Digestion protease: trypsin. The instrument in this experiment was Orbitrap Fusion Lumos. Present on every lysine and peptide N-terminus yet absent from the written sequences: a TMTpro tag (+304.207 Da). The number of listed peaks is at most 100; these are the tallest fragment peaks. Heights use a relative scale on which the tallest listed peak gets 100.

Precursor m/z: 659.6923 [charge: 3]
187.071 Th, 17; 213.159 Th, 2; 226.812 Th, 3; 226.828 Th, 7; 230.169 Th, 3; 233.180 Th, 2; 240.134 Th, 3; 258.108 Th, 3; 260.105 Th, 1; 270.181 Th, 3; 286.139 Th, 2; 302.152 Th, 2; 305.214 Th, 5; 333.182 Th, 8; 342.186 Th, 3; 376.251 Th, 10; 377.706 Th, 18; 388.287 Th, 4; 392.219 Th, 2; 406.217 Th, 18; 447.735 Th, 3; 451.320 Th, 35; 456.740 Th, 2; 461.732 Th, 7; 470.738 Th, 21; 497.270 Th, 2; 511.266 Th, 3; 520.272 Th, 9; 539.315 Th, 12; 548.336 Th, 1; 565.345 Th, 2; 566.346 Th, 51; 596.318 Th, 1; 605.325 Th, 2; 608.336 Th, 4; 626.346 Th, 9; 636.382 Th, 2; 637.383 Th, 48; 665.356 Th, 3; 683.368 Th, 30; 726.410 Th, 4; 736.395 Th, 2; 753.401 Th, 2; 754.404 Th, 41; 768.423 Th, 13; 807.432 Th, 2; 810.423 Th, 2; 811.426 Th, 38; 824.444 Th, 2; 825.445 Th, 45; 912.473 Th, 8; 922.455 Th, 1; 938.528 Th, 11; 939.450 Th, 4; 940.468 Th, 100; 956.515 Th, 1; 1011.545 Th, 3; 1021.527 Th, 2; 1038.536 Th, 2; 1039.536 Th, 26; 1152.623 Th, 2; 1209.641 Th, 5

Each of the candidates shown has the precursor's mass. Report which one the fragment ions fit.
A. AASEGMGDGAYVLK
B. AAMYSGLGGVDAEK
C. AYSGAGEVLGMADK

AYSGAGEVLGMADK, choice C.

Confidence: confident
Ion assignments: 940.468 = b7; 566.346 = y2; 637.383 = y3; 825.445 = y5; 754.404 = b5; 811.426 = b6; 451.320 = y1; 683.368 = b4; 1039.536 = b8; 187.071 = internal-GE; 768.423 = y4; 539.315 = b2; 938.528 = y6; 376.251 = b1; 626.346 = b3; 912.473 = a7; 305.214 = whole tag; 1209.641 = b10; 726.410 = a5; 608.336 = b3-H2O; 665.356 = b4-H2O; 1011.545 = a8; 270.181 = internal-VLG; 258.108 = internal-AGE; 1152.623 = b9; 286.139 = internal-GEV; 1021.527 = b8-H2O; 213.159 = internal-VL; 736.395 = b5-H2O; 302.152 = internal-LGM; 807.432 = y5-H2O; 548.336 = y2-H2O; 922.455 = b7-H2O; 260.105 = internal-GMA